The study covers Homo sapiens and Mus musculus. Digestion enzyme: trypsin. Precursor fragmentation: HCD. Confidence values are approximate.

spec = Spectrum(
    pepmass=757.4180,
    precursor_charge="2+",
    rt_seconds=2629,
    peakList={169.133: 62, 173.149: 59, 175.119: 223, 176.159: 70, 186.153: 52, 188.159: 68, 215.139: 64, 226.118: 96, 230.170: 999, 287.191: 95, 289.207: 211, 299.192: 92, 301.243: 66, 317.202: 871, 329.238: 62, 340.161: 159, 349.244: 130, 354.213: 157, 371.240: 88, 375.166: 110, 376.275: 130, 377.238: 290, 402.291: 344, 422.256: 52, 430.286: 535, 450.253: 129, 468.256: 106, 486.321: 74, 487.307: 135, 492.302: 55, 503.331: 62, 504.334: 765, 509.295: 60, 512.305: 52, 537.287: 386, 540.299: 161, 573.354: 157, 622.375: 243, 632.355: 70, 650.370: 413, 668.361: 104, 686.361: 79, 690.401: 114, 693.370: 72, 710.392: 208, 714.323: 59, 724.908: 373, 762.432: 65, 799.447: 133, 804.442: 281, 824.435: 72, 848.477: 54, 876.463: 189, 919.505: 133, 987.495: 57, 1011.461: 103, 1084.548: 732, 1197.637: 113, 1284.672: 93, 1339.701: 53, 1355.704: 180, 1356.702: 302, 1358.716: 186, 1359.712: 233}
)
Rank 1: (tmt)-SIPYNPQNPVR
Estimated probability: 99%
Share of listed intensity explained: 46%; Bond coverage: 7 of 10; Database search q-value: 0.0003; Source protein: Nuclear RNA export factor 1 (Nxf1, Q99JX7); Position in protein: 418-428; Protein's organism: Mus musculus; Precursor neutral mass: 1512.821 Da; Specificity: one end was not made by the enzyme
Explained peaks: 230.170 intact tag | 317.202 b1+ | 1084.548 y9+ | 430.286 b2+ | 402.291 a2+ | 804.442 b5+ | 175.119 y1+ | 289.207 a1+ | 710.392 y6+ | 340.161 internal NPQ | 354.213 y3-NH3+ | 690.401 b4+ | 1197.637 y10+ | 375.166 internal PYN | 468.256 y4-NH3+ | 371.240 y3+ | 693.370 y6-NH3+ | 824.435 y7+ | 714.323 internal PYNPQN | 987.495 y8+